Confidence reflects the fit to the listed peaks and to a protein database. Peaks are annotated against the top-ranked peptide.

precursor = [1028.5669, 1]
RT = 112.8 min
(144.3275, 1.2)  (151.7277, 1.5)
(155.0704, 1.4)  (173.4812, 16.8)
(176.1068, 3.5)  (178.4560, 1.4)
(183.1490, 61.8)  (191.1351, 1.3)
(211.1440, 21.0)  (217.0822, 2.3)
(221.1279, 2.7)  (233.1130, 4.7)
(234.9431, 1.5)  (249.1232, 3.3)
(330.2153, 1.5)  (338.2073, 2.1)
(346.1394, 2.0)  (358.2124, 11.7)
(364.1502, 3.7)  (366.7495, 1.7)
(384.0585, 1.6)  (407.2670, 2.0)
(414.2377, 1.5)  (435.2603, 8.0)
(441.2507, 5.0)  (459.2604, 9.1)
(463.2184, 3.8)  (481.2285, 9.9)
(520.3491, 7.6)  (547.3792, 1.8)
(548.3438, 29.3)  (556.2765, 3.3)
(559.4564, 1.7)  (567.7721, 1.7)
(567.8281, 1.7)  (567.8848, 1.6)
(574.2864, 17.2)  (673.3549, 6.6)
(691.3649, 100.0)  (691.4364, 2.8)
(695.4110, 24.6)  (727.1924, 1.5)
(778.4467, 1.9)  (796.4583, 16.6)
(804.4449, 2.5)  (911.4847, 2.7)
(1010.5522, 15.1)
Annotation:
y2+ +DV: 233.1130
y4+ +FT: 481.2285
y6+ +PI: 691.3649
y7+ +I: 804.4449
b3+ +[Gln->pyro-Glu]-QLI: 338.2073
b4+ +P: 435.2603
b5+ +I: 548.3438
b6+ +F: 695.4110
b7+ +T: 796.4583
b8+ +D: 911.4847
y4-H2O+: 463.2184
y6-H2O+: 673.3549
b7-H2O+: 778.4467
a4+: 407.2670
a5+: 520.3491
p-H2O+: 1010.5522
internal IP-CO: 183.1490
internal IP: 211.1440
internal TD: 217.0822
internal FT-CO: 221.1279
internal FT: 249.1232
internal FTD-H2O: 346.1394
internal PIF: 358.2124
internal FTD: 364.1502
internal PIFT: 459.2604
internal PIFTD: 574.2864
Matches: {"[Gln->pyro-Glu]-QLIPIFTDV": "99%"}
Elemental formula: C50H77N9O14; Calculated mass: 1027.5590 Da; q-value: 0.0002; Organism: Homo sapiens; Residues the ladder does not order: Q1-L2

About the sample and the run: Derived from Homo sapiens. Take into account that no protease digestion was applied to these peptides. Peptides were fragmented with HCD and the spectra were recorded on Orbitrap Fusion.